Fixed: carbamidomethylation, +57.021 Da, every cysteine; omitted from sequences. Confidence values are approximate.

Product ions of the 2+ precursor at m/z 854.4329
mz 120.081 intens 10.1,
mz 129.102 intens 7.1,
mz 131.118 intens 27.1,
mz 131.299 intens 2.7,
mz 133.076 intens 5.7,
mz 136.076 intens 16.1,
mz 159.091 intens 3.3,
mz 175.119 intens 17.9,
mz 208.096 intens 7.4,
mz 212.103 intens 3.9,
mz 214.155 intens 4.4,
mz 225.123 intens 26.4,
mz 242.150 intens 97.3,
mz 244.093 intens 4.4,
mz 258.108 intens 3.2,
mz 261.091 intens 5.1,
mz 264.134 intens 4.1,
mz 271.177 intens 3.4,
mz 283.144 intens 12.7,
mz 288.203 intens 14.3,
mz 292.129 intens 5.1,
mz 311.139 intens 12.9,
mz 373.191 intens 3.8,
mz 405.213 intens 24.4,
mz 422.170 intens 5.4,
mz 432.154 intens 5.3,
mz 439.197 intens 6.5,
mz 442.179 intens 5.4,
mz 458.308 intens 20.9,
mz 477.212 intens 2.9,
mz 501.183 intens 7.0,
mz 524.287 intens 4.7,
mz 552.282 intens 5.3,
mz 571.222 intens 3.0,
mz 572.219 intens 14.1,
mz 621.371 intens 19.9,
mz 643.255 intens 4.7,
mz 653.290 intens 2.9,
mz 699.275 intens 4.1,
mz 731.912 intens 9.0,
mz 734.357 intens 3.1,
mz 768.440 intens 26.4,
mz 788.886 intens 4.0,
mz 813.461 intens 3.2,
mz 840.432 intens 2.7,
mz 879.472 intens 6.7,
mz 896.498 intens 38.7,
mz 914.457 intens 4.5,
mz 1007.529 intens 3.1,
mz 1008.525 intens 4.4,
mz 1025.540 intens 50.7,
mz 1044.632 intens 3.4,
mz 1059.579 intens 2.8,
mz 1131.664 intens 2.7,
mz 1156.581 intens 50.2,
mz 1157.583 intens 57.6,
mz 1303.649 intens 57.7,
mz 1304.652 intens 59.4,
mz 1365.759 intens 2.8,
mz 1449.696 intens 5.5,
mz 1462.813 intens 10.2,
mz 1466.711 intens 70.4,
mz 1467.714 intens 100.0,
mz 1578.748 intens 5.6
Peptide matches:
* LQYFMEQFYGIIR - 0.99
PTMs: none | Calculated mass: 1706.8490 Da | Error: +1.3 ppm | Bonds covered: 10 of 12 | Neutral mass: 1706.851 Da
Assignments:
* 1467.714 = y11 isotope
* 242.150 = b2
* 1466.711 = y11
* 1304.652 = y10 isotope
* 1303.649 = y10
* 1157.583 = y9 isotope
* 1025.540 = y8
* 1156.581 = y9
* 896.498 = y7
* 225.123 = b2-NH3
* 768.440 = y6
* 405.213 = b3
* 458.308 = y4
* 621.371 = y5
* 175.119 = y1
* 136.076 = imm Y
* 288.203 = y2
* 311.139 = int. YF
* 283.144 = int. YF-CO
* 120.081 = imm F
* 879.472 = y7-NH3
* 439.197 = int. QYF
* 1449.696 = y11-NH3
* 442.179 = int. YFM
* 552.282 = b4
* 261.091 = int. ME
* 292.129 = int. QY
* 524.287 = a4
* 214.155 = a2
* 264.134 = int. QY-CO
* 788.886 = y12-H2O^2
* 271.177 = y2-NH3
* 258.108 = int. EQ
* 1007.529 = y8-H2O
* 571.222 = int. YFME

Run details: The origin of the sample is Homo sapiens. Recorded for this sample: strain: U2OS; material: cells; genotype: overexpression of TMEM55B-GFP; extract: GFP immunoprecipitation, gel bands. The protein sample was treated with trypsin for digestion. Recorded with HCD fragmentation (instrument: Orbitrap Fusion Lumos).